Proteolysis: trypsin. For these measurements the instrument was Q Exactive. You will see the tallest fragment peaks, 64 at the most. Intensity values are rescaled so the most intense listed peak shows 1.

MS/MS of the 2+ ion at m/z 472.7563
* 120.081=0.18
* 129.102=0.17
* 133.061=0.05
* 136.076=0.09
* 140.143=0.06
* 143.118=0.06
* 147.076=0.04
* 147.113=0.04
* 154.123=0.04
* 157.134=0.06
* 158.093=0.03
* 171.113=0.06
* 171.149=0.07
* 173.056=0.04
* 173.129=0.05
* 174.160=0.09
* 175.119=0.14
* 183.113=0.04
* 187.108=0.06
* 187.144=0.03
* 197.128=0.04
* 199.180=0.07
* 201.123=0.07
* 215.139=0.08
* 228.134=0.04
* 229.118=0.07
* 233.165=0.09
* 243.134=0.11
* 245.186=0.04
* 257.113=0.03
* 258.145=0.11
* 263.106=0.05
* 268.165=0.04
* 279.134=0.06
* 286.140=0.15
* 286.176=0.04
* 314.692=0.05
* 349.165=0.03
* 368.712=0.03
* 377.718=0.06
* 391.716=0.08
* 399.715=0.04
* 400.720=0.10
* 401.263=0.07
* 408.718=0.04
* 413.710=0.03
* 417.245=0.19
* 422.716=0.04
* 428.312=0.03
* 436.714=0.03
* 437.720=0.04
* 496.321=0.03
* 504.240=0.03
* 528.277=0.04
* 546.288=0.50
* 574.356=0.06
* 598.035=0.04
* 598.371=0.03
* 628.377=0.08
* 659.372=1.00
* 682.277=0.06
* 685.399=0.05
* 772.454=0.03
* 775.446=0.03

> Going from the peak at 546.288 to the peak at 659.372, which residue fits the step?
For a gap of 113.084, the match is leucine or isoleucine (L/I), with residue mass 113.084.

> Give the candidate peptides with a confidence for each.
GDLIEIER (almost certain, 98%)

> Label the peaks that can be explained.
y1 = 175.119, y3 = 417.245, y4 = 546.288, y5 = 659.372, y6 = 772.454, b2 = 173.056, b3 = 286.140, y1-NH3 = 158.093, y4-H2O = 528.277, a3 = 258.145, int(DL-CO) = 201.123, int(IE-CO) = 215.139, int(DL) = 229.118, int(IE) = 243.134

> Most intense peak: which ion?
The peak at m/z 659.372 is y5: the last 5 residues (IEIER), charge 1+.

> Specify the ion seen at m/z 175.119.
The peak at m/z 175.119 is the ion y1, which here means the last residue (R), charge 1+.

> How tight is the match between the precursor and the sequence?
The calculated m/z equals 472.7560; accordingly, the error equals +0.6 ppm.